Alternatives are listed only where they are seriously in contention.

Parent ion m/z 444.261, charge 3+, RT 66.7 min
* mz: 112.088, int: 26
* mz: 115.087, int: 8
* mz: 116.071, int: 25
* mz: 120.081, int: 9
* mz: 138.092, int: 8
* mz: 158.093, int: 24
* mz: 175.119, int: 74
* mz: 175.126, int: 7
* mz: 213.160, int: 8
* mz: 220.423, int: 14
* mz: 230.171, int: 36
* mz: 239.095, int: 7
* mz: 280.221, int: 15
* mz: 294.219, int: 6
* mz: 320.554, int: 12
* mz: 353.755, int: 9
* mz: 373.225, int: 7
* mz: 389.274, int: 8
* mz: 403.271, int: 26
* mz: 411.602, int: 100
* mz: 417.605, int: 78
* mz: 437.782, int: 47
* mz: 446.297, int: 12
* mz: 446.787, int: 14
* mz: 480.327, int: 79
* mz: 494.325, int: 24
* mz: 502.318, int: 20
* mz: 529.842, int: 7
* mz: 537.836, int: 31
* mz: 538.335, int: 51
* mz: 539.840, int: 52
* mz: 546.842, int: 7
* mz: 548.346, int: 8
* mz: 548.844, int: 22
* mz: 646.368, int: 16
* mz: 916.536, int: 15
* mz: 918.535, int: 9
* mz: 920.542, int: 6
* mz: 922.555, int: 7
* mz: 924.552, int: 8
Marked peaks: 175.119: y1 +R, 294.219: b1(2+) +(+229.16)-K(+229.16), 403.271: b3(2+) +FA, 158.093: y1-17, 646.368: y6-98, 437.782: b4-98(2+), 494.325: b5-98(2+), 529.842: b6-98(2+), 411.602: parent-98(3+), 112.088: immonium R-17, 120.081: immonium F, 230.171: intact tag
Ranking:
1) (+229.16)-K(+229.16)FAS(+79.97)IAR	0.99
Modifications: a TMT 6/10/11-plex tag on the N-terminus, a TMT 6/10/11-plex tag on K1 and phosphorylation on S4; Molecular formula: C52[13C]8H102N13[15N]2O16P; Bond coverage: 3 of 6; Source protein: Muscarinic acetylcholine receptor M4 (Chrm4, P32211); Observed mass: 1329.761 Da; Residues whose order the peaks leave open: F2-A3, S4-A6

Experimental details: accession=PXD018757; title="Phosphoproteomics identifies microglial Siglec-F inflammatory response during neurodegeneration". Derived from Mus musculus. The proteins were cleaved with trypsin. Method used for fragmentation: HCD.